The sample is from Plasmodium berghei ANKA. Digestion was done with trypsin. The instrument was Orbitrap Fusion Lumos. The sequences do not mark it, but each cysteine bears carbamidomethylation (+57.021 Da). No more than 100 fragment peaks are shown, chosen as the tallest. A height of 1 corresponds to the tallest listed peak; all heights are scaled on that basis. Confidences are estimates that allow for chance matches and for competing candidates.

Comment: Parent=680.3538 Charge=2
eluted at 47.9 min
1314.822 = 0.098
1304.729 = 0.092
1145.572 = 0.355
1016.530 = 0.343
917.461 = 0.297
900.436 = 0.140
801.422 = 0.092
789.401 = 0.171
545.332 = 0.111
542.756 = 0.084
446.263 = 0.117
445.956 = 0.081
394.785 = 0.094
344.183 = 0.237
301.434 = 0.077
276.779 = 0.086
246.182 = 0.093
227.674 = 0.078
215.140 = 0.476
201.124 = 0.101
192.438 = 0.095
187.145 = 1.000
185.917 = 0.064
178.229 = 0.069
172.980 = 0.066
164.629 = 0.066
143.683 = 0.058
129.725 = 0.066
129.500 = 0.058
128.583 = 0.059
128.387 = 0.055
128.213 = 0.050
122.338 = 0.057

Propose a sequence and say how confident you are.
TLEVQEDVAEVK
Estimated probability: 99%

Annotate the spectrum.
a2 187.145, b2 215.140, y2 246.182, b3 344.183, y4 446.263, y5 545.332, y7 789.401, y8-NH3 900.436, y8 917.461, y9 1016.530, y10 1145.572

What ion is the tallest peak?
m/z 187.145 is a2: the first 2 residues (TL), charge 1+, minus CO.

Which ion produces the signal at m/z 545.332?
The ion at m/z 545.332 is y5, corresponding to the last 5 residues (VAEVK), charge 1+.

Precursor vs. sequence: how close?
Taking 680.3537 as the calculated m/z, the error equals +0.1 ppm.

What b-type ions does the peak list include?
b2 and b3.